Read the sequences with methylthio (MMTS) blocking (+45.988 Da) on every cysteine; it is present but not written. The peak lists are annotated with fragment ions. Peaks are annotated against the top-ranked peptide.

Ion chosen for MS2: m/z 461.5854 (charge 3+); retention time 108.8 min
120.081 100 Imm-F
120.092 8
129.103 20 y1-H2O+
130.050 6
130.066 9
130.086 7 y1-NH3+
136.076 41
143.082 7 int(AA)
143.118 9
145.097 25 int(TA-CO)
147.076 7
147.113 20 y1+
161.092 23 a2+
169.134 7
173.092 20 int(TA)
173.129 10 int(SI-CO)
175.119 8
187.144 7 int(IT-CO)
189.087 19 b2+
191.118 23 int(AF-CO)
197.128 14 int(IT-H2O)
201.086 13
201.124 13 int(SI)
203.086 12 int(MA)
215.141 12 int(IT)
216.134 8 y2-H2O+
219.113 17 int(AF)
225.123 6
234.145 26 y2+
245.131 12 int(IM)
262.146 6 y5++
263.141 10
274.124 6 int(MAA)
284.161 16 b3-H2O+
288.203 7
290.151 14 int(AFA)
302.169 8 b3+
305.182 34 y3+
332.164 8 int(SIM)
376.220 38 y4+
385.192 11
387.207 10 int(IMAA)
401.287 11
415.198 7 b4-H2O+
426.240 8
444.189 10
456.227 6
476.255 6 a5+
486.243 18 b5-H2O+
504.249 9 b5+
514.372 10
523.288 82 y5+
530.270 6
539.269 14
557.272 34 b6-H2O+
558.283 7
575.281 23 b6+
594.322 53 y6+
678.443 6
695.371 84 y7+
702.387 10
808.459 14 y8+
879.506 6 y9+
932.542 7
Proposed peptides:
  TSIMAAITAFAASK [99%]
Modified residues: none
Elemental formula: C61H103N15O19S
Error: +4.9 ppm
Share of listed intensity explained: 79%
Cleavages seen: 11 of 13
Measured neutral mass: 1381.734 Da
Order not fixed by the main ion series: T1-S2, M4-A5

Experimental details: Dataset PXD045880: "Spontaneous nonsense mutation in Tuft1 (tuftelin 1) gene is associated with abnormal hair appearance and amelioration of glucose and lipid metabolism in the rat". Sample organism: Rattus norvegicus. Sample conditions: strain: BXH6 recombinant inbred; material: liver; genotype: wild type. Proteins were cut into peptides with trypsin. Mass spectrometer Orbitrap Exploris 480, fragmentation HCD.